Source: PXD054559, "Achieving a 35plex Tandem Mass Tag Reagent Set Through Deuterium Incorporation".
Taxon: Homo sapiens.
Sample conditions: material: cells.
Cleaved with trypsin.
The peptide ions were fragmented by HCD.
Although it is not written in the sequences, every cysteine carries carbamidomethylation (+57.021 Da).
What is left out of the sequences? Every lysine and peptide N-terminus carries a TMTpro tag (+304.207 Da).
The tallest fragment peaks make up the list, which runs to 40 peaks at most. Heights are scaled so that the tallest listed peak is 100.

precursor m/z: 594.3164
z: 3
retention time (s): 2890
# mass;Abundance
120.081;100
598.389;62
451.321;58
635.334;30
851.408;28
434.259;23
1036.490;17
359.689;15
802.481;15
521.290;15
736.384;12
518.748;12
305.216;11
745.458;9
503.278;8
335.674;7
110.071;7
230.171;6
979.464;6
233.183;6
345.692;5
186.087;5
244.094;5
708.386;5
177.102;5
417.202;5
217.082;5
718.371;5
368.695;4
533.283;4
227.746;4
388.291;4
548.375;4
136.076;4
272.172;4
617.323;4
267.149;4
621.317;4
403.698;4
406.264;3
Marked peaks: {"451.321": "y1", "598.389": "y2", "745.458": "y3", "802.481": "y4", "434.259": "b1", "521.290": "b2", "635.334": "b3", "736.384": "b4", "851.408": "b5", "979.464": "b6", "1036.490": "b7", "503.278": "b2-H2O", "617.323": "b3-H2O", "718.371": "b4-H2O", "406.264": "a1", "708.386": "a4", "186.087": "internal QG", "217.082": "internal TD", "244.094": "internal DQ", "120.081": "immonium F", "305.216": "cleaved tag"}
Interpretation: ESNTDQGFFK
Conf.: almost certain
Mods: only the fixed ones
Mass error: -0.8 ppm
Intensity explained: 80%
Bond coverage: 9 of 9
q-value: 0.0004
Protein: Chromobox protein homolog 8 (CBX8, Q9HC52)
Taxon: Homo sapiens
Order not fixed by the main ion series: none